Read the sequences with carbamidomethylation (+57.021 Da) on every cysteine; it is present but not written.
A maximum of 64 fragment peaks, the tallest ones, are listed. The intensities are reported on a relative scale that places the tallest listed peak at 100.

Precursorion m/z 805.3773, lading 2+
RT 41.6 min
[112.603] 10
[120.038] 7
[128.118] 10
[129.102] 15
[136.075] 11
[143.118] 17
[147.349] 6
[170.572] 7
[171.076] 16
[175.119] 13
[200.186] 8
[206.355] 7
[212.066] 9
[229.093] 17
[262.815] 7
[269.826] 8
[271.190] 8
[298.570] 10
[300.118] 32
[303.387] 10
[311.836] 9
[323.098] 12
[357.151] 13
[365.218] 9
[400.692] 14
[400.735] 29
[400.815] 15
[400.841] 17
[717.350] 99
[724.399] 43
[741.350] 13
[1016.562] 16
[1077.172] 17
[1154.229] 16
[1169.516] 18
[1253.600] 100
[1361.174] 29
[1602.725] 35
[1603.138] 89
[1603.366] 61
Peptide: NNQPSTDEPVYFAK - high, 90%
Chemical formula: C71H104N18O25
Mass error: -1.2 ppm
Order taken from the database: P4-E8, P9-Y11, F12-K14
Peak assignments: 1253.600 is y11+, 724.399 is y6+, 229.093 is b2+, 129.102 is y1-H2O+, 357.151 is b3+, 136.075 is imm Y, 365.218 is y3+, 212.066 is b2-NH3+

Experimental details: organism=Schistosoma mansoni. Experimental condition: material: esophageal fragment of adult worm; time: adult, 45 days after mouse infection. Proteolysis was carried out with trypsin. Run on Q Exactive HF.